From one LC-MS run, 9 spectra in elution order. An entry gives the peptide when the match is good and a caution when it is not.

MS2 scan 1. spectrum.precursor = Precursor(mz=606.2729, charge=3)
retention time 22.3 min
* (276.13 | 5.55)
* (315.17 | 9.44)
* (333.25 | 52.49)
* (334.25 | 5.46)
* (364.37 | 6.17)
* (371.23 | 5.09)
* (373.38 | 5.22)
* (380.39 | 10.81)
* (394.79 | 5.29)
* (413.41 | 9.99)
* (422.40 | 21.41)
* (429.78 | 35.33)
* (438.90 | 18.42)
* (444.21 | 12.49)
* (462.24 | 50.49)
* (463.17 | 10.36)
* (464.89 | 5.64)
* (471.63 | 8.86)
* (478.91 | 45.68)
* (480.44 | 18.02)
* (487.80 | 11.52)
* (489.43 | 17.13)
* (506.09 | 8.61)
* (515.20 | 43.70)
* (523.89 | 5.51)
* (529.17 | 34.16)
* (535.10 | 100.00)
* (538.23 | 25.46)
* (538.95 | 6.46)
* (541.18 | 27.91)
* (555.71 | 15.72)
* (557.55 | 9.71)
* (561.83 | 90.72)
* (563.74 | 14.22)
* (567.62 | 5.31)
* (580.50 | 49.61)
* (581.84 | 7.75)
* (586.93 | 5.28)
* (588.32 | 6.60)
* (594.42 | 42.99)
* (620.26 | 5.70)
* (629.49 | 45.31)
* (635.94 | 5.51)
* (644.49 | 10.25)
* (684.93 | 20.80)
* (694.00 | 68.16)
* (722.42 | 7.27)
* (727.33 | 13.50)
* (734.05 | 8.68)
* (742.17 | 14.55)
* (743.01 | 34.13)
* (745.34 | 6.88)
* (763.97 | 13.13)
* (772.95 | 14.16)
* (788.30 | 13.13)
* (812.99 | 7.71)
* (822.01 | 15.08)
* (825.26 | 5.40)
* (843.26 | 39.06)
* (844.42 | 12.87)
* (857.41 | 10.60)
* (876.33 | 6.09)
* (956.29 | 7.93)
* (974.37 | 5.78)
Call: [TMTpro]-TAS[Phospho]GSSVTS[Phospho]LEGTR (possible) / [TMTpro]-T[Phospho]ASGSSVTS[Phospho]LEGTR (unlikely) / [TMTpro]-TASGS[Phospho]SVTS[Phospho]LEGTR (unlikely)
Localization is not certain.
Interpreted peaks (first sequence):
  276.13 y2
  315.17 y3-H2O
  333.25 y3
  373.38 y7-H3PO4²⁺
  422.40 y7²⁺
  438.90 b7-H3PO4²⁺
  444.21 y4-H2O
  462.24 y4
  463.17 y4 iso1
  471.63 y8²⁺
  478.91 b7-H2O²⁺
  487.80 b7²⁺
  489.43 b8-H3PO4²⁺
  515.20 y9²⁺
  529.17 b8-H2O²⁺
  538.23 b8²⁺ or y11-H3PO4²⁺
  629.49 b10-H3PO4²⁺
  644.49 b3 or y6-H3PO4
  694.00 b11-H3PO4²⁺
  722.42 b12-H3PO4²⁺
  734.05 b11-H2O²⁺
  742.17 y6
  743.01 b11²⁺
  745.34 y7-H3PO4
  772.95 b13-H3PO4²⁺
  788.30 b5
  812.99 b13-H2O²⁺
  822.01 b13²⁺
  843.26 y7
  844.42 y7 iso1
  857.41 b6-H2O
  876.33 b7-H3PO4
  974.37 b7

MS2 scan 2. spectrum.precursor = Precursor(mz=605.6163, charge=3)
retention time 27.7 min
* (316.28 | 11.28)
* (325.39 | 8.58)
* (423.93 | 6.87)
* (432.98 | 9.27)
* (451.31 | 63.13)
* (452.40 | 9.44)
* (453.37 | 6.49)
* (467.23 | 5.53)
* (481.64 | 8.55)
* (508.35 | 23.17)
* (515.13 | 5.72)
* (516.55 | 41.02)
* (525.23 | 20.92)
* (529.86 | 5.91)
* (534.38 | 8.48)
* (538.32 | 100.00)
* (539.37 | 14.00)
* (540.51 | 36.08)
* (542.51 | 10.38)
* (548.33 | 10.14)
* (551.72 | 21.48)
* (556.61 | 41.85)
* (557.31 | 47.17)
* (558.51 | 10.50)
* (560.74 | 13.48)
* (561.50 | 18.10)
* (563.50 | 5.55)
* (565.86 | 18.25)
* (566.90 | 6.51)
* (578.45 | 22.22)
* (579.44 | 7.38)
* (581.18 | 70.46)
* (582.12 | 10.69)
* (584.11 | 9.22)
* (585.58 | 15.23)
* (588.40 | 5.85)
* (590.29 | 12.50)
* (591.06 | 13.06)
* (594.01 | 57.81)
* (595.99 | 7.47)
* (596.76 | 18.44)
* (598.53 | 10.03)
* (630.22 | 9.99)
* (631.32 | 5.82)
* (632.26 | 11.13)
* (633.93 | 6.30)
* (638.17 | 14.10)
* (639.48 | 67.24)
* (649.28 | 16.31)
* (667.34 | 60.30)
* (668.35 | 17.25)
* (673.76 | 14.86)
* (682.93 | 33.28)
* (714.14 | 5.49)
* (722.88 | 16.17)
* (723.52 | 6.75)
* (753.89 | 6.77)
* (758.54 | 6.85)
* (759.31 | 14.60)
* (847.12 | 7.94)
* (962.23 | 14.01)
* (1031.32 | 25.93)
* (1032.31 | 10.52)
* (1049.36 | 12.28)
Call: [TMTpro]-S[Phospho]EDMDSVESK[TMTpro] (confident)
Interpreted peaks:
  432.98 b5-H3PO4²⁺
  451.31 y1
  452.40 y1 iso1
  481.64 b5²⁺
  525.23 b6²⁺
  538.32 y2
  539.37 y2 iso1
  565.86 b7-H2O²⁺
  590.29 b8-H3PO4²⁺
  630.22 b8-H2O²⁺
  633.93 b9-H3PO4²⁺
  639.48 b8²⁺
  649.28 y3-H2O
  667.34 y3
  668.35 y3 iso1
  673.76 b9-H2O²⁺
  682.93 b9²⁺
  847.12 b4
  962.23 b5
  1031.32 b6-H2O
  1032.31 b6-H2O iso1
  1049.36 b6

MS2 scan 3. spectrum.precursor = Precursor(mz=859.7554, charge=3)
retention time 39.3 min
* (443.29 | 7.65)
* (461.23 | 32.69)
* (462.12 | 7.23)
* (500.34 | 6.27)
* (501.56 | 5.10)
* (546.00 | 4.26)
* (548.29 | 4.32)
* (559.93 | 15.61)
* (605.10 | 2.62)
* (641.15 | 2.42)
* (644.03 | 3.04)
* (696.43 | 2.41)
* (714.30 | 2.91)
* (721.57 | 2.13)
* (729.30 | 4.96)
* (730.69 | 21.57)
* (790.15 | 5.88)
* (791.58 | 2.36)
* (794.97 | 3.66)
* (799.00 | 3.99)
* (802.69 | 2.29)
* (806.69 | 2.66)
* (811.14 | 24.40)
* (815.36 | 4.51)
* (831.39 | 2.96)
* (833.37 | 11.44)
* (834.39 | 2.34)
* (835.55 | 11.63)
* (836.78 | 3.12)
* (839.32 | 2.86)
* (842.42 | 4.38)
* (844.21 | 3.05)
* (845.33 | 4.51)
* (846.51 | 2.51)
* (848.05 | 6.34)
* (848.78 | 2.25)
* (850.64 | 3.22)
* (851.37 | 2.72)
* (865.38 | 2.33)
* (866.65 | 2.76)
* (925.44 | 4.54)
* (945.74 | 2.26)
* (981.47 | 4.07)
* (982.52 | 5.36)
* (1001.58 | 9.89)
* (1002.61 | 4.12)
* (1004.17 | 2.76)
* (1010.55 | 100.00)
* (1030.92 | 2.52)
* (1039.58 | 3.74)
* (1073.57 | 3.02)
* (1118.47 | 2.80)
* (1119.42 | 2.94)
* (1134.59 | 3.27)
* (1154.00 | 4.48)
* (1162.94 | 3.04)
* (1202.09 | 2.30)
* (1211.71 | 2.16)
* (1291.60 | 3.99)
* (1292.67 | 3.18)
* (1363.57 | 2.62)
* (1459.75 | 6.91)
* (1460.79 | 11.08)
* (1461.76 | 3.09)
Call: [TMTpro]-SS[Phospho]PPVEHPAGTSTTDNDVIIR (likely) / [TMTpro]-S[Phospho]SPPVEHPAGTSTTDNDVIIR (unlikely)
Localization is not certain.
Interpreted peaks (first sequence):
  461.23 b2-H3PO4
  462.12 b2-H3PO4 iso1
  500.34 y4
  559.93 b7²⁺
  730.69 y14²⁺
  799.00 y15²⁺
  981.47 b6
  1039.58 b17²⁺
  1118.47 b7
  1202.09 b20²⁺
  1291.60 y12
  1292.67 y12 iso1
  1459.75 y14

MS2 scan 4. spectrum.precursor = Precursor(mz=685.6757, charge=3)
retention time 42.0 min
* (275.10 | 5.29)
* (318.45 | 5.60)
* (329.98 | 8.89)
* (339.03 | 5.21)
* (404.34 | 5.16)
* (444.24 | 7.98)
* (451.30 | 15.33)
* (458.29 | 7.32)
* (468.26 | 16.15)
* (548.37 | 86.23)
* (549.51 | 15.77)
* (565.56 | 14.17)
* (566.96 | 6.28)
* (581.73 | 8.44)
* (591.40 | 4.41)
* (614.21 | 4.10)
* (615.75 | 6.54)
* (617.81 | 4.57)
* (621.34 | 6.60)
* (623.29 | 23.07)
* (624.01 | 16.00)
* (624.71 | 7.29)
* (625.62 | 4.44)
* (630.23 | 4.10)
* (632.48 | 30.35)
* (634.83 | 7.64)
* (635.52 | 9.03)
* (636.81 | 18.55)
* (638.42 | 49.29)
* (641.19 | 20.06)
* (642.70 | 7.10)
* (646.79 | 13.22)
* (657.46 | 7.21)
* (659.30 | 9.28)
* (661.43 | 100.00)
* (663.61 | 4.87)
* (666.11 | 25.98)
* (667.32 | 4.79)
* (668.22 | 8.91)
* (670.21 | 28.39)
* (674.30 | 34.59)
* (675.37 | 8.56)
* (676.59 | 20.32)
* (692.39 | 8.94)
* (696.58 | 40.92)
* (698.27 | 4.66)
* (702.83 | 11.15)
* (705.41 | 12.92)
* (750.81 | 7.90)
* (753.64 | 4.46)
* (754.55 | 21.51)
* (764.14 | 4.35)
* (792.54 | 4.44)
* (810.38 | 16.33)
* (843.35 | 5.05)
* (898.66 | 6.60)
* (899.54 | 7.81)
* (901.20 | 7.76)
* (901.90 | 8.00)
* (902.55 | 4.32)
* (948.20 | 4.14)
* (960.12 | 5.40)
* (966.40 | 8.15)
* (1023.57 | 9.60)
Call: [TMTpro]-VTSSMSS[Phospho]PSMQPK[TMTpro] (likely) / [TMTpro]-VTSSMS[Phospho]SPSMQPK[TMTpro] (unlikely) / [TMTpro]-VTSSMSSPS[Phospho]MQPK[TMTpro] (unlikely)
Localization is not certain.
Interpreted peaks (first sequence):
  451.30 y1
  548.37 y2
  549.51 y2 iso1
  581.73 b8²⁺
  623.29 y8²⁺
  641.19 b10-H3PO4²⁺
  659.30 y3-NH3
  661.43 b4-H2O
  676.59 y3
  705.41 b11-H3PO4²⁺
  754.55 b11²⁺
  810.38 b5
  966.40 b7-H3PO4

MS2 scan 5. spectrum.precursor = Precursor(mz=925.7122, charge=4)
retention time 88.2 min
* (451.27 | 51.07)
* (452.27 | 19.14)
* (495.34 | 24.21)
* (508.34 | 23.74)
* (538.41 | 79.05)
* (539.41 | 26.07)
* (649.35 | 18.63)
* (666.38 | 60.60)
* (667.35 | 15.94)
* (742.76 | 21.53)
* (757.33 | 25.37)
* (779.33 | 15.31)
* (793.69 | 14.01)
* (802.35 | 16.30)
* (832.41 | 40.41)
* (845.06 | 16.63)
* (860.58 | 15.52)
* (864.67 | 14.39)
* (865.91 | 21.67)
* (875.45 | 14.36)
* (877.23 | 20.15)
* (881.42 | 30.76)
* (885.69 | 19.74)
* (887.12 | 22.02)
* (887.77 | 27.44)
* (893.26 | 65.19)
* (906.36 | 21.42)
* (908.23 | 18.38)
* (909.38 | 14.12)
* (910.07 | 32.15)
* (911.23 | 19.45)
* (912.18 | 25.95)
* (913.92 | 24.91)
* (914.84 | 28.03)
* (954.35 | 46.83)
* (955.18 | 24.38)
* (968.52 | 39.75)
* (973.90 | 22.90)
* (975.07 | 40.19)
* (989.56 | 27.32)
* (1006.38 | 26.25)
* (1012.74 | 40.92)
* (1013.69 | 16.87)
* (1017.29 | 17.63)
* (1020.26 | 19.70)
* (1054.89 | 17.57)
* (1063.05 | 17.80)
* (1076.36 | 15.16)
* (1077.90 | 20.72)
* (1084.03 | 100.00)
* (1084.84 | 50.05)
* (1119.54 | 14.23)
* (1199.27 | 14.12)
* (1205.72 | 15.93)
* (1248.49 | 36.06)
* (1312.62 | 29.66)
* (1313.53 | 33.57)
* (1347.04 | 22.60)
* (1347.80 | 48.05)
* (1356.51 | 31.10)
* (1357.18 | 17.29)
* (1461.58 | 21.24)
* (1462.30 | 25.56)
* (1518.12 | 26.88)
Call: [TMTpro]-GHTQTWPDTSS[Phospho]PEVMQTQVESPLLQSK[TMTpro] (possible) / [TMTpro]-GHTQTWPDTS[Phospho]SPEVMQTQVESPLLQSK[TMTpro] (unlikely) / [TMTpro]-GHTQTWPDT[Phospho]SSPEVMQTQVESPLLQSK[TMTpro] (unlikely)
Localization is not certain.
Interpreted peaks (first sequence):
  451.27 y1
  452.27 y1 iso1
  495.34 y6²⁺
  508.34 b6²⁺
  538.41 y2
  539.41 y2 iso1
  649.35 y3-NH3
  666.38 y3
  667.35 y3 iso1
  742.76 b11-H3PO4²⁺
  779.33 y4
  875.45 y5-NH3
  954.35 b14²⁺
  989.56 y6
  1020.26 b15²⁺
  1084.03 b16²⁺
  1199.27 b19-H3PO4²⁺
  1205.72 y8
  1248.49 b19²⁺
  1312.62 b20²⁺
  1347.04 b21-H2O²⁺
  1356.51 b21²⁺
  1461.58 b23²⁺
  1518.12 b24²⁺

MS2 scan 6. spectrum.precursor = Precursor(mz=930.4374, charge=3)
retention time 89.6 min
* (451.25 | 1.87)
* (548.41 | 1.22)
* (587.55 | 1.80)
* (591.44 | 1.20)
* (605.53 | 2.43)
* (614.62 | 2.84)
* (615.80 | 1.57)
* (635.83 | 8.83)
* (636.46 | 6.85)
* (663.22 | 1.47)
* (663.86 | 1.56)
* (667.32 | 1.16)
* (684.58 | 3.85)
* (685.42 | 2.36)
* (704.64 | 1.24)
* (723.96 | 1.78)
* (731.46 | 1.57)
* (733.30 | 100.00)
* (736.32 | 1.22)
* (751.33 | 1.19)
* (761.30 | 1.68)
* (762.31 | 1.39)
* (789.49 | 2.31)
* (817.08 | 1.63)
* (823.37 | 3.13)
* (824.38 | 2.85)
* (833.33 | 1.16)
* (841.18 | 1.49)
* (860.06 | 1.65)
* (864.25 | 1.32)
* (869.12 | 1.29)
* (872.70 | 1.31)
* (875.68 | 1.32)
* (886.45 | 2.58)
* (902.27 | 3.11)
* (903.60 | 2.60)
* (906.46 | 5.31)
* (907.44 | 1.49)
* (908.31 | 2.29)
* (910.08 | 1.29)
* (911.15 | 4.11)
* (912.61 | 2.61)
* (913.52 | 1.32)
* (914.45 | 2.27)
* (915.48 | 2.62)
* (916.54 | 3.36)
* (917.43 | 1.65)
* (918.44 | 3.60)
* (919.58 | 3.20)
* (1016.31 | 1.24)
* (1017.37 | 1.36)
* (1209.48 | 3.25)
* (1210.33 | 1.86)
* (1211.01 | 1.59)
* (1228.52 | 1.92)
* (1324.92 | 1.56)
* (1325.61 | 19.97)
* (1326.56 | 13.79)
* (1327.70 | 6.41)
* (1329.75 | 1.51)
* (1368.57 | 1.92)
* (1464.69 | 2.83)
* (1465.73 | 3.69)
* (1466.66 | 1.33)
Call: [TMTpro]-GSSMSS[Phospho]PPPLPPPPPMSPSWSER (likely) / [TMTpro]-GSSMS[Phospho]SPPPLPPPPPMSPSWSER (unlikely)
Localization is not certain.
Interpreted peaks (first sequence):
  635.83 y11²⁺
  684.58 y12²⁺
  733.30 y13²⁺
  789.49 y14²⁺
  823.37 b6-H3PO4
  886.45 y16²⁺
  1325.61 b10
  1326.56 b10 iso1
  1464.69 y13

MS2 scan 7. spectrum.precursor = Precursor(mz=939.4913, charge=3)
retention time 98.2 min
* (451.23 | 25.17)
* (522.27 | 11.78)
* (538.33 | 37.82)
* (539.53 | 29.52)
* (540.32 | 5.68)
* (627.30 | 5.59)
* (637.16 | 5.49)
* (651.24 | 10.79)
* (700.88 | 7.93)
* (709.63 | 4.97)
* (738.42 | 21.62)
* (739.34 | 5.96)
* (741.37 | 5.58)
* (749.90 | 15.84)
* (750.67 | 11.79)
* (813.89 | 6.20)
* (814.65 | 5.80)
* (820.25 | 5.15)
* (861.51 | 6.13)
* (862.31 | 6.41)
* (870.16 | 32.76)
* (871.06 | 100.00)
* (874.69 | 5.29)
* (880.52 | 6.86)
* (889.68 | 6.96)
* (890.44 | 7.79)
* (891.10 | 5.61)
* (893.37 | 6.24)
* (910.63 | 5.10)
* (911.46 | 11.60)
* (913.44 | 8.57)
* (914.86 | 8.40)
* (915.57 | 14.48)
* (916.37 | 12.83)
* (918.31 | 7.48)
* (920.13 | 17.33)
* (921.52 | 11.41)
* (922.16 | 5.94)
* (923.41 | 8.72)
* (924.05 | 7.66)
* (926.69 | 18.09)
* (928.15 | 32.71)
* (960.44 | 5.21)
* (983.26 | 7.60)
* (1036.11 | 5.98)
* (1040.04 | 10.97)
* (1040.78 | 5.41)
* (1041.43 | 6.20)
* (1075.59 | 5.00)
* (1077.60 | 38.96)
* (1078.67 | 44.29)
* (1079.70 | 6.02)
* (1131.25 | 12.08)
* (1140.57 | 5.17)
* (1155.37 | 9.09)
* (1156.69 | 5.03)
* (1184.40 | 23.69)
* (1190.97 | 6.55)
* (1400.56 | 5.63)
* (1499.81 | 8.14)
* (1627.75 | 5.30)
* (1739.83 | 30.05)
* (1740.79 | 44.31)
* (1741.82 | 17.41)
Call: [TMTpro]-ATS[Phospho]PSNNVDEVQIPEISLSK[TMTpro] (likely) / [TMTpro]-AT[Phospho]SPSNNVDEVQIPEISLSK[TMTpro] (unlikely) / [TMTpro]-ATSPS[Phospho]NNVDEVQIPEISLSK[TMTpro] (unlikely)
Localization is not certain.
Interpreted peaks (first sequence):
  451.23 y1
  538.33 y2
  651.24 b10-H3PO4²⁺
  709.63 y10²⁺
  738.42 y4
  739.34 y4 iso1
  741.37 b4
  749.90 b11²⁺
  813.89 b12²⁺
  861.51 b13-H2O²⁺
  870.16 b14-H3PO4²⁺ or b13²⁺
  1040.04 b16²⁺
  1077.60 y7
  1131.25 b18-H2O²⁺
  1155.37 b8
  1400.56 b11-H3PO4
  1739.83 b13

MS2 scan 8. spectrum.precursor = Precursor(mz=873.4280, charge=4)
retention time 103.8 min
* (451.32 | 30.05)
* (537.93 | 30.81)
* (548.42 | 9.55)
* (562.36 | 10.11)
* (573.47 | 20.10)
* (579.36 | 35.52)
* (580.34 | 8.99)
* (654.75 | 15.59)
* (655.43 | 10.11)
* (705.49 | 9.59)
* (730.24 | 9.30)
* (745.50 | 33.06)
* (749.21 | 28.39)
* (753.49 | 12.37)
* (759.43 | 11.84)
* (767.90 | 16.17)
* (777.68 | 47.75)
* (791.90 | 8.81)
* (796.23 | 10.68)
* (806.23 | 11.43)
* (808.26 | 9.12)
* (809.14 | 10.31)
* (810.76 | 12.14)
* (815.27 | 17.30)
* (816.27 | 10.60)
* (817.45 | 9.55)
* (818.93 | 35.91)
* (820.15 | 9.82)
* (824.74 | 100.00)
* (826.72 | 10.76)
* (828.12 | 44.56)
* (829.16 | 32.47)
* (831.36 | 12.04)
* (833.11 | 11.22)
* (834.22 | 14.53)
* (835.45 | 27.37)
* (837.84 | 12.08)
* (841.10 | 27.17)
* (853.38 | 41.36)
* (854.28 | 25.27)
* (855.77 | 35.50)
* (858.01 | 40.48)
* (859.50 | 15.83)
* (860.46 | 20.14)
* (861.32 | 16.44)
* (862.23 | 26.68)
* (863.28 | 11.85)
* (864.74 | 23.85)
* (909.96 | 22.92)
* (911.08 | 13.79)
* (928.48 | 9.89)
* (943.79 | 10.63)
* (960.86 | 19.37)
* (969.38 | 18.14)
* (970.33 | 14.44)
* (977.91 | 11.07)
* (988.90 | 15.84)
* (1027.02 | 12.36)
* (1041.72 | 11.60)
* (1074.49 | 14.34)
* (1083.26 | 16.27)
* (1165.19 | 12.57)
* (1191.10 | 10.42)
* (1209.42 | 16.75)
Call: [TMTpro]-VEGDTC[Carbamidomethyl]S[Phospho]LNEFSITGSTYAPIGEVQK[TMTpro] (likely) / [TMTpro]-VEGDT[Phospho]C[Carbamidomethyl]SLNEFSITGSTYAPIGEVQK[TMTpro] (unlikely) / [TMTpro]-VEGDTC[Carbamidomethyl]SLNEFS[Phospho]ITGSTYAPIGEVQK[TMTpro] (unlikely)
Localization is not certain.
Interpreted peaks (first sequence):
  451.32 y1
  537.93 y7²⁺
  562.36 a3 or y2-NH3
  579.36 y2
  580.34 y2 iso1
  705.49 b4 or y10²⁺
  745.50 b10²⁺
  777.68 y12²⁺
  818.93 b11²⁺ or y13-H2O²⁺
  828.12 y13²⁺
  969.38 b14²⁺
  1041.72 b16²⁺
  1074.49 y7

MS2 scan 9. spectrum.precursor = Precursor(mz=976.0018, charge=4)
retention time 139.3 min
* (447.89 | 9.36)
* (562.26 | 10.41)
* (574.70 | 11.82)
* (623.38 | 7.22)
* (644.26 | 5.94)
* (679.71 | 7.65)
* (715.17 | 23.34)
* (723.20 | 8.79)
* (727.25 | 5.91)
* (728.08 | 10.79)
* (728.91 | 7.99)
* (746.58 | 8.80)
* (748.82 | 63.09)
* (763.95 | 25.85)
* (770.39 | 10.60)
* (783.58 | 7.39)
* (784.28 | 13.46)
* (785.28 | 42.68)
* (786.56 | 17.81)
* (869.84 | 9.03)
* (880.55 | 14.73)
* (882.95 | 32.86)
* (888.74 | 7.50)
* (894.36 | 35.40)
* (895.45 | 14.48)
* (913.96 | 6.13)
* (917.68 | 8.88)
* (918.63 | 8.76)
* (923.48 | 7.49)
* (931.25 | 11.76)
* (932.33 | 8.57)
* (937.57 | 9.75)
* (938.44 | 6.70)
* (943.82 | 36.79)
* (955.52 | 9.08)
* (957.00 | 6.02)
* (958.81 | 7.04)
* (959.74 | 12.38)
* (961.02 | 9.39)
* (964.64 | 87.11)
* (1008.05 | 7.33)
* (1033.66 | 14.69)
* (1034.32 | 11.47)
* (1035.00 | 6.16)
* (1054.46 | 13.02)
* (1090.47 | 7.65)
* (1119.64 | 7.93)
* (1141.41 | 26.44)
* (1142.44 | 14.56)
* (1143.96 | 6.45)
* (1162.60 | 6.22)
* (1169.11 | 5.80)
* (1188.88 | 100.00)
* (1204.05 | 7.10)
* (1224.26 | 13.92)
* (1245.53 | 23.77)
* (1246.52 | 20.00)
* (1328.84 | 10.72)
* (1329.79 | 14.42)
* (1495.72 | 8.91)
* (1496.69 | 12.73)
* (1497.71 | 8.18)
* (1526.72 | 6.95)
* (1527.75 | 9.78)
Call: [TMTpro]-QEPGS[Phospho]PPPAPLAPVLPAFLAAPGTVSC[Carbamidomethyl]PEC[Carbamidomethyl]GK[TMTpro] (probable)
Interpreted peaks:
  447.89 y5²⁺
  562.26 b2
  748.82 y11²⁺
  785.28 b5-H3PO4
  894.36 y5
  895.45 y5 iso1
  1033.66 y17²⁺
  1054.46 y6
  1090.47 y18²⁺
  1141.41 y7
  1142.44 y7 iso1
  1204.05 b21²⁺
  1245.53 b9
  1246.52 b9 iso1
  1328.84 y23²⁺
  1495.72 y11
  1526.72 b12

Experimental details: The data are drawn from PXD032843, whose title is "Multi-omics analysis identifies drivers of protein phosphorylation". The sample is from Mus musculus. Conditions of this sample: strain: Collaborative Cross strains (mixed in multiplex); material: kidney; treatment: fasted 6 hours; extract: Fe-NTA phosphopeptide enrichment; multiplexed samples: male and female mice of 58 Collaborative Cross strains plus pooled reference. Protease for the digest: trypsin. Fragmentation was carried out by CID. The fragment scans are low resolution (about ±0.5 m/z).